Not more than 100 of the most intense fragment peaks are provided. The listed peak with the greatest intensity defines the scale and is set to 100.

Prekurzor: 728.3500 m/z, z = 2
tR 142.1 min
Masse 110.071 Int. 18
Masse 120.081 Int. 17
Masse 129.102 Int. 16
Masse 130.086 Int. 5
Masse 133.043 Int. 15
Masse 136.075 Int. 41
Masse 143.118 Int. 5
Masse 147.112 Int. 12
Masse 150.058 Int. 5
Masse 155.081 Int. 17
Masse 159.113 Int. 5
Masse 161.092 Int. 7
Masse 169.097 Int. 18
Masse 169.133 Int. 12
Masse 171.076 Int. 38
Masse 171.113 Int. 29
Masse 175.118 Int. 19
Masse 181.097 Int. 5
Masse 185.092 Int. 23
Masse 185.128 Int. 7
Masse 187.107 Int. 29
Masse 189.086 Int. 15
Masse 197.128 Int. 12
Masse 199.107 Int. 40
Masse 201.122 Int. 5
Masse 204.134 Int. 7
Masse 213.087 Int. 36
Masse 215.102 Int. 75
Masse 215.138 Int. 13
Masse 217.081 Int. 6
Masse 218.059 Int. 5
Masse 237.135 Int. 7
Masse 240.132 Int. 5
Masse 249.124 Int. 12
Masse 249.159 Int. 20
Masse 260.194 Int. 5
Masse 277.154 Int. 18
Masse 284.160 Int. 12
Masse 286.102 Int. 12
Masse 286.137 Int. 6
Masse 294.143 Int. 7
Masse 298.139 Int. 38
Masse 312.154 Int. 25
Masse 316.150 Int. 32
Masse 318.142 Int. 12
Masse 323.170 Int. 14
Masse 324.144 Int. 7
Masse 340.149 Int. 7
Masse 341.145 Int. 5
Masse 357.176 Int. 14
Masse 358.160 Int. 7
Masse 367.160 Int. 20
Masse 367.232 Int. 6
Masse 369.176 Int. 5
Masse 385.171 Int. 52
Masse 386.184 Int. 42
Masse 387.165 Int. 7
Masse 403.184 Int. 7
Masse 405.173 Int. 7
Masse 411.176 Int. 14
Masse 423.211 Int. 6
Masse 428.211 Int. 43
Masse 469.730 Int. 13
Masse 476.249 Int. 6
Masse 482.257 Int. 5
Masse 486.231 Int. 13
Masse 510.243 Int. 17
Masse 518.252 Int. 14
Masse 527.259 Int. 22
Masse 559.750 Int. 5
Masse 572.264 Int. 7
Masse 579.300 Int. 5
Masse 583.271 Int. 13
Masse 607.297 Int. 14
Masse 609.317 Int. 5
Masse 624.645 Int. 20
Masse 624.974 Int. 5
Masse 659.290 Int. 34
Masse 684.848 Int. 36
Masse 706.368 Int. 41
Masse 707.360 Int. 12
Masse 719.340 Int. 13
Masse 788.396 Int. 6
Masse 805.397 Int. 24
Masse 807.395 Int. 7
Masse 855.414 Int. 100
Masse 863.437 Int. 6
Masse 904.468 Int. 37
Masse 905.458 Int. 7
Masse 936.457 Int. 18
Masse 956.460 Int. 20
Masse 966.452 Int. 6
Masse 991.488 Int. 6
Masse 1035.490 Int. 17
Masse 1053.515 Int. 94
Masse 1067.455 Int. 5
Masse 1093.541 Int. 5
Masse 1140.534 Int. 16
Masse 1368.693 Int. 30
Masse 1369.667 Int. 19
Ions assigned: 150.058 y1, 249.124 y2, 386.184 y3, 572.264 y4, 659.290 y5, 855.414 y7, 428.211 y7 2+, 956.460 y8, 1053.515 y9, 527.259 y9 2+, 1140.534 y10, 215.102 b2, 316.150 b3, 403.184 b4, 469.730 y8-H2O 2+, 1035.490 y9-H2O, 518.252 y9-H2O 2+, 298.139 b3-H2O, 385.171 b4-H2O, 583.271 b6-H2O, 187.107 a2, 719.340 prec-H2O 2+, 161.092 internal-TS-CO, 169.133 internal-PV-CO, 171.076 internal-TS-H2O, 171.113 internal-PT-CO, 181.097 internal-PT-H2O, 185.092 internal-SP, 189.086 internal-TS, 197.128 internal-PV, 199.107 internal-PT, 217.081 internal-DT, 237.135 internal-HV, 284.160 internal-PVS, 286.137 internal-TSP, 324.144 internal-WH, 411.176 internal-SWH, 423.211 internal-WHV, 482.257 internal-PTPVS, 510.243 internal-VSWH, 607.297 internal-PVSWH, 706.368 internal-PVSWHV, 110.071 Imm-H
Likeliest peptide: VDTSPTPVSWHVM
Conf.: 99%
Modifications: none; Elemental formula: C65H98N16O20S; Matched intensity: 59%; Neutral mass: 1454.685 Da

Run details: organism=Homo sapiens. Recorded for this sample: material: colorectal tissue, microdissected cells (FFPE); clinical group: normal mucosa. For these spectra the fragmentation method was HCD.